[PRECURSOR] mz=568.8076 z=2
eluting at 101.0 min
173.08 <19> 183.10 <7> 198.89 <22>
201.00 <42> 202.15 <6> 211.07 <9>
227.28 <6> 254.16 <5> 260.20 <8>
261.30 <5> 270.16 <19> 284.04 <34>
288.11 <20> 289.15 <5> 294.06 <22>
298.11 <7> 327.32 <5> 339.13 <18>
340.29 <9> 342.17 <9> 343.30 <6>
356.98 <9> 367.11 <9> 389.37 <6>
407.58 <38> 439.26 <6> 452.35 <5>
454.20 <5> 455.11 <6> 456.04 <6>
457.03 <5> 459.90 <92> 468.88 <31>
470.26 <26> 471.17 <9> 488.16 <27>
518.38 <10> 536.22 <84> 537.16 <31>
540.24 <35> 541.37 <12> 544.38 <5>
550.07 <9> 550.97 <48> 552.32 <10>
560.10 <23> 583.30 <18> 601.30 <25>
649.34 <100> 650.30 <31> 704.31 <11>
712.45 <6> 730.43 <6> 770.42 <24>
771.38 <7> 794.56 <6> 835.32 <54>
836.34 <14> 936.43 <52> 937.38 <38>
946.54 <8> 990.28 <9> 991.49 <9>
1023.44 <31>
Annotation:
* 294.06 = y2+
* 536.22 = y4+
* 649.34 = y5+
* 835.32 = y6+
* 936.43 = y7+
* 468.88 = y7++
* 1023.44 = y8+
* 201.00 = b2+
* 488.16 = b4+
* 601.30 = b5+
* 730.43 = b6+
* 183.10 = b2-H2O+
* 284.04 = b3-H2O+
* 470.26 = b4-H2O+
* 583.30 = b5-H2O+
* 712.45 = b6-H2O+
* 173.08 = a2+
* 471.17 = b4-H2O+ isotope
* 537.16 = y4+ isotope
* 650.30 = y5+ isotope
* 836.34 = y6+ isotope
* 937.38 = y7+ isotope
Suggested sequence: ISTWLELM(+15.99)K [0.99]
Error: +5.2 ppm; Backbone bonds with an ion: 7 of 8; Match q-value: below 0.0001; From protein: DNA-binding protein StpA (stpA, P0ACG2); Residues: 58-66; Species: Escherichia coli

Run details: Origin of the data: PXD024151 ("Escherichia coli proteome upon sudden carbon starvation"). Organism: Escherichia coli. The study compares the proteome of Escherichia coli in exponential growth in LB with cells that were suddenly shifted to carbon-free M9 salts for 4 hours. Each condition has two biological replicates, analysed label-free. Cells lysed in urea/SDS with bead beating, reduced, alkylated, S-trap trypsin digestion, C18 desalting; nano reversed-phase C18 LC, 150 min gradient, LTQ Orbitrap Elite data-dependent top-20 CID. Proteolytic enzyme: trypsin. Instrument used: LTQ Orbitrap Elite. Fragmentation used: CID. MS2 resolution: low (0.5 m/z tolerance).